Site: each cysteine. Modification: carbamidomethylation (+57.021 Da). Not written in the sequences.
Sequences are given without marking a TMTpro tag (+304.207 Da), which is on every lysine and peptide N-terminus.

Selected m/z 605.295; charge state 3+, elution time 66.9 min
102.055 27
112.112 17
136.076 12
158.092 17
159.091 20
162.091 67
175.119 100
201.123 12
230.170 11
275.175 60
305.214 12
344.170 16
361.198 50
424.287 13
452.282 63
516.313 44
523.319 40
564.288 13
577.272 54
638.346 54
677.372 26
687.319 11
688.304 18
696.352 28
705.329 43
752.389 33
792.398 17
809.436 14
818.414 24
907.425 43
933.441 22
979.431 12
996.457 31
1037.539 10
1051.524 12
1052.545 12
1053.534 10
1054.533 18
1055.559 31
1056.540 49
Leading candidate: FADNEDLQSEWR
Reliability: confident, 99%
Modified residues: only the fixed ones | Monoisotopic mass: 1812.8603 Da | Intensity explained: 57% | Backbone bonds with an ion: 10 of 11
Assigned peaks: 175.119 y1; 452.282 b1; 577.272 y4; 638.346 b3; 361.198 y2; 705.329 y5; 523.319 b2; 752.389 b4; 996.457 b6; 102.055 immonium E; 818.414 y6; 933.441 y7; 159.091 immonium W; 688.304 y5-NH3; 158.092 y1-NH3; 344.170 y2-NH3; 424.287 a1; 305.214 intact tag; 979.431 b6-NH3; 687.319 y5-H2O

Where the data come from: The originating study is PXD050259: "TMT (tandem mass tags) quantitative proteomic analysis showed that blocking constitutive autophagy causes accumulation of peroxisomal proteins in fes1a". The sample was sourced from Arabidopsis thaliana. Cleaved with trypsin. Setup: Q Exactive HF, HCD.